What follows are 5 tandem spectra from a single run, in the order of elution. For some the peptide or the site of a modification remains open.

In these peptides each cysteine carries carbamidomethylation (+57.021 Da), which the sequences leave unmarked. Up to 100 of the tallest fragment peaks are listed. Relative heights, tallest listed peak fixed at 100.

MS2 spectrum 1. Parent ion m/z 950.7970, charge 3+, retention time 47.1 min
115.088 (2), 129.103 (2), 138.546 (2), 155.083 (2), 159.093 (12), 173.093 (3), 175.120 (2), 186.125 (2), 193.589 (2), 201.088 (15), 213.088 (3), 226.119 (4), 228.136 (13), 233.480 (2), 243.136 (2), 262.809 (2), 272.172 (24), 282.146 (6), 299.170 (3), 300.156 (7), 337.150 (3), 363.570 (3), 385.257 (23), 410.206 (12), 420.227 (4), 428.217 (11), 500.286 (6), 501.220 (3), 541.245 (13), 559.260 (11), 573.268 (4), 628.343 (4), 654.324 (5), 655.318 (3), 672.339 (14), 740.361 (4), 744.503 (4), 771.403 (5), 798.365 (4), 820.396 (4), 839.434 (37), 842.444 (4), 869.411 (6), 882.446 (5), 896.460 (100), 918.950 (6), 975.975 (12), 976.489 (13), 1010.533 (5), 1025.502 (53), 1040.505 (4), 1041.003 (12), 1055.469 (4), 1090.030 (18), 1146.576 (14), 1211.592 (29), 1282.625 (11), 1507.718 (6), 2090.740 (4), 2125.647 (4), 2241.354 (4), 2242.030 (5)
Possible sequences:
1) EAVQMLVEGKEEGPAAWEGPNQDLPR (almost certain, 99%)
PTMs: none | Monoisotopic mass: 2849.3654 Da | Protein's organism: Homo sapiens
Ion assignments: 175.12 is y1+ | 272.17 is y2+ | 385.26 is y3+ | 500.29 is y4+ | 628.34 is y5+ | 839.43 is y7+ | 420.23 is y7++ | 896.46 is y8+ | 1025.50 is y9+ | 1211.59 is y10+ | 1282.63 is y11+ | 1507.72 is y14+ | 975.98 is y18++ | 1040.51 is y19++ | 1090.03 is y20++ | 1146.58 is y21++ | 201.09 is b2+ | 300.16 is b3+ | 428.22 is b4+ | 559.26 is b5+ | 672.34 is b6+ | 771.40 is b7+ | 820.40 is b16++ | 282.15 is b3-H2O+ | 410.21 is b4-H2O+ | 541.25 is b5-H2O+ | 654.32 is b6-H2O+ | 655.32 is b6-NH3+ | 882.45 is b8-H2O+ | 740.36 is b14-H2O++ | 173.09 is a2+ | 155.08 is internal-GP | 186.13 is internal-GK | 226.12 is internal-GPA | 228.14 is internal-VQ | 159.09 is W immonium

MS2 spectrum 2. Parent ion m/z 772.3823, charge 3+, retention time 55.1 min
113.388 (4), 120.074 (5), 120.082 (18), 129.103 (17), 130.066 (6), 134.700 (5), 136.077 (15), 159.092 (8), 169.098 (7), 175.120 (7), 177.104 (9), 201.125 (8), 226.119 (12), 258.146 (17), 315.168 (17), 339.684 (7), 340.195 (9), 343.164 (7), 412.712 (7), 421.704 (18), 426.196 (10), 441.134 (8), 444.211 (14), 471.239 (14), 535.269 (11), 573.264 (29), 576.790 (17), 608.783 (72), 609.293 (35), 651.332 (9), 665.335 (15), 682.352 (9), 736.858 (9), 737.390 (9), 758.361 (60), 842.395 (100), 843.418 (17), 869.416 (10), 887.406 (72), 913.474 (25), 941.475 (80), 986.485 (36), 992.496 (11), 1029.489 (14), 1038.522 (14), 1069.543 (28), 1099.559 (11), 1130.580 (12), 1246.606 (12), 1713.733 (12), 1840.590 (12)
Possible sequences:
1) ARGDLEEAVQM[+15.9949]LVEGKEEGPAA (highly likely, 90%)
PTMs: oxidation on M11 | Monoisotopic mass: 2314.1111 Da | Protein's organism: Homo sapiens
Ion assignments: 258.15 is y3+ | 315.17 is y4+ | 444.21 is y5+ | 758.36 is y8+ | 887.41 is y9+ | 986.49 is y10+ | 1099.56 is y11+ | 1246.61 is y12+ | 842.40 is b8+ | 421.70 is b8++ | 941.48 is b9+ | 471.24 is b9++ | 1069.54 is b10+ | 535.27 is b10++ | 608.78 is b11++ | 665.34 is b12++ | 1029.49 is b19++ | 426.20 is y5-H2O+ | 869.42 is y9-H2O+ | 913.47 is a9+ | 169.10 is internal-PA | 226.12 is internal-GPA

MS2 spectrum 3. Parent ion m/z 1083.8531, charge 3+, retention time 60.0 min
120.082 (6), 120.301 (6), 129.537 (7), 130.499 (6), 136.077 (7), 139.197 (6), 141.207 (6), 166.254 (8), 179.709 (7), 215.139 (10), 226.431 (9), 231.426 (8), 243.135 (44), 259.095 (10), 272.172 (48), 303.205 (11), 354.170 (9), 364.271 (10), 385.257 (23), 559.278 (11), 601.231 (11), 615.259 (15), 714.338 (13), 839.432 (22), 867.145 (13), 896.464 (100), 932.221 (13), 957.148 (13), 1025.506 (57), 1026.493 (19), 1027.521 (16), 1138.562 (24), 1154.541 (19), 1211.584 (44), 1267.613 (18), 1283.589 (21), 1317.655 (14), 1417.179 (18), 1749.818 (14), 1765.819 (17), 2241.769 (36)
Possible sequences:
1) [+42.0106]-DLEEAVQMLVEGKEEGPAAWEGPNQDLPR (about even, 45%)
2) DLEEAVQMLVEGK[+42.0106]EEGPAAWEGPNQDLPR (about even, 45%)
Localization is not certain.
Protein's organism: Homo sapiens
Ion assignments (top candidate): 272.17 is y2+ | 385.26 is y3+ | 839.43 is y7+ | 896.46 is y8+ | 1025.51 is y9+ | 1211.58 is y10+ | 1765.82 is y16+ | 1267.61 is y23-NH3++ | 1417.18 is y26-NH3++ | 243.14 is a2+ | 259.10 is internal-EE

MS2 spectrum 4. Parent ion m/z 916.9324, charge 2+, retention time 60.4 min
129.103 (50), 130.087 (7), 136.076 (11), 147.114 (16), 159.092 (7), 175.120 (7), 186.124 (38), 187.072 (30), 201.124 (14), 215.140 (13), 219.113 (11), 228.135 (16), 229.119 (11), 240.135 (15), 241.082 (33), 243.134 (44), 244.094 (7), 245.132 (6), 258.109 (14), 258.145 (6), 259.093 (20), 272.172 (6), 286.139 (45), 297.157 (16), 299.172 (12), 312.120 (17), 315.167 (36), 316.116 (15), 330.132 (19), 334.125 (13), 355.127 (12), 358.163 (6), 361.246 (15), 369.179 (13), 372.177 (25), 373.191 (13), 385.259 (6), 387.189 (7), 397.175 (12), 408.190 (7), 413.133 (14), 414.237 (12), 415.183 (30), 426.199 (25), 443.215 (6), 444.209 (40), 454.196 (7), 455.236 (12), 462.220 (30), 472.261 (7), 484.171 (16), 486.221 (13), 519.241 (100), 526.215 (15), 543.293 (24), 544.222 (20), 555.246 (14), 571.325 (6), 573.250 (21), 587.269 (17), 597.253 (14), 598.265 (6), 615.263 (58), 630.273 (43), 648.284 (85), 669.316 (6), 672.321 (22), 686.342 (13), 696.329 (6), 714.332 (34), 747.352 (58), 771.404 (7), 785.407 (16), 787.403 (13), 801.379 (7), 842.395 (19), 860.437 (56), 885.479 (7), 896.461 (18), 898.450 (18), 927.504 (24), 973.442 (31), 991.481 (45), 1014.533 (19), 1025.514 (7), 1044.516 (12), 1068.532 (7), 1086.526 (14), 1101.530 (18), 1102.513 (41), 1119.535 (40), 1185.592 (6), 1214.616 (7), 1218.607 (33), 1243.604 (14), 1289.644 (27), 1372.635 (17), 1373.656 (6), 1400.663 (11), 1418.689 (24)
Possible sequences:
1) GDLEEAVQMLVEGKEEG (almost certain, 99%)
PTMs: none | Monoisotopic mass: 1831.8510 Da | Protein's organism: Homo sapiens
Ion assignments: 334.13 is y3+ | 462.22 is y4+ | 519.24 is y5+ | 648.28 is y6+ | 747.35 is y7+ | 860.44 is y8+ | 991.48 is y9+ | 1119.54 is y10+ | 1218.61 is y11+ | 1289.64 is y12+ | 1418.69 is y13+ | 286.14 is b3+ | 415.18 is b4+ | 544.22 is b5+ | 615.26 is b6+ | 714.33 is b7+ | 842.40 is b8+ | 973.44 is b9+ | 1086.53 is b10+ | 1185.59 is b11+ | 187.07 is y2-H2O+ | 316.12 is y3-H2O+ | 444.21 is y4-H2O+ | 630.27 is y6-H2O+ | 1101.53 is y10-H2O+ | 1102.51 is y10-NH3+ | 1400.66 is y13-H2O+ | 397.18 is b4-H2O+ | 526.22 is b5-H2O+ | 597.25 is b6-H2O+ | 696.33 is b7-H2O+ | 258.15 is a3+ | 387.19 is a4+ | 587.27 is a6+ | 686.34 is a7+ | 186.12 is internal-GK | 201.12 is internal-DL-CO | 215.14 is internal-LE-CO | 228.14 is internal-VQ | 229.12 is internal-DL | 241.08 is internal-EE-H2O | 243.13 is internal-LE | 245.13 is internal-ML | 259.09 is internal-EE | 297.16 is internal-EGK-H2O | 299.17 is internal-AVQ | 312.12 is internal-EEA-H2O | 315.17 is internal-EGK | 330.13 is internal-EEA | 358.16 is internal-DLE | 372.18 is internal-LEE | 373.19 is internal-QML | 414.24 is internal-VEGK | 443.22 is internal-LEEA | 472.26 is internal-VQML

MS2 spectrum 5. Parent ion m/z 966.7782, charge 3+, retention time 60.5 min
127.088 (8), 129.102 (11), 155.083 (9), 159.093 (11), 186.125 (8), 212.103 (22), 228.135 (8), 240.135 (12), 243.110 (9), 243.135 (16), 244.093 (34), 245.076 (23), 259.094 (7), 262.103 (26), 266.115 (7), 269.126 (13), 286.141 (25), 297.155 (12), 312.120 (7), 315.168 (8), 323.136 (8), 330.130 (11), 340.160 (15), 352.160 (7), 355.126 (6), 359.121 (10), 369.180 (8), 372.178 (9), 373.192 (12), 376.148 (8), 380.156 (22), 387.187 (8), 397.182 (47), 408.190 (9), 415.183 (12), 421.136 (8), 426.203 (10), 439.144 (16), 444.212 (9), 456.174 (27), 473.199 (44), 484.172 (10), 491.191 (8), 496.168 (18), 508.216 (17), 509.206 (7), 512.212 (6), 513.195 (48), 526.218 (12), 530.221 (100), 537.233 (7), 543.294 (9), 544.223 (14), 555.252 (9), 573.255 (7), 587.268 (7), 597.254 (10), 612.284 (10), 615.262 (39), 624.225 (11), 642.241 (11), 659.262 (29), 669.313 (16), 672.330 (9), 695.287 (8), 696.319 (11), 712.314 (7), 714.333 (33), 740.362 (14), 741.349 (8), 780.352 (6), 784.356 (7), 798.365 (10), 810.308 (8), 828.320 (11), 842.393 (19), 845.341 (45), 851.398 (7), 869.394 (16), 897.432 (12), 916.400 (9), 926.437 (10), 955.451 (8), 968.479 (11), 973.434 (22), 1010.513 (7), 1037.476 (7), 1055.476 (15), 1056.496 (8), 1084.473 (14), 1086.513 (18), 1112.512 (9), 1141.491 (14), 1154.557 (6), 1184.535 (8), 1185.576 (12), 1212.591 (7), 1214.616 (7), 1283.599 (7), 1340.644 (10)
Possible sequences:
1) GDLEEAVQMLVEGKEEGPAAWEGPNQD (almost certain, 99%)
PTMs: none | Monoisotopic mass: 2897.3025 Da | Protein's organism: Homo sapiens
Ion assignments: 262.10 is y2+ | 376.15 is y3+ | 473.20 is y4+ | 530.22 is y5+ | 659.26 is y6+ | 845.34 is y7+ | 1084.47 is y10+ | 1141.49 is y11+ | 286.14 is b3+ | 415.18 is b4+ | 544.22 is b5+ | 615.26 is b6+ | 714.33 is b7+ | 842.39 is b8+ | 973.43 is b9+ | 1086.51 is b10+ | 1185.58 is b11+ | 244.09 is y2-H2O+ | 245.08 is y2-NH3+ | 359.12 is y3-NH3+ | 456.17 is y4-NH3+ | 512.21 is y5-H2O+ | 513.20 is y5-NH3+ | 642.24 is y6-NH3+ | 828.32 is y7-NH3+ | 526.22 is b5-H2O+ | 597.25 is b6-H2O+ | 696.32 is b7-H2O+ | 387.19 is a4+ | 587.27 is a6+ | 127.09 is internal-GP-CO | 155.08 is internal-GP | 186.13 is internal-GK | 212.10 is internal-PN | 228.14 is internal-VQ | 240.14 is internal-PAA | 243.11 is internal-NQ | 243.14 is internal-LE | 259.09 is internal-EE | 269.13 is internal-GPN | 297.16 is internal-GPAA | 312.12 is internal-EEA-H2O | 315.17 is internal-EGK | 330.13 is internal-EEA | 340.16 is internal-PNQ | 372.18 is internal-LEE | 373.19 is internal-QML | 397.18 is internal-GPNQ | 444.21 is internal-EGKE | 159.09 is W immonium

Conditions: Organism of origin: Homo sapiens. Precursors were fragmented using HCD.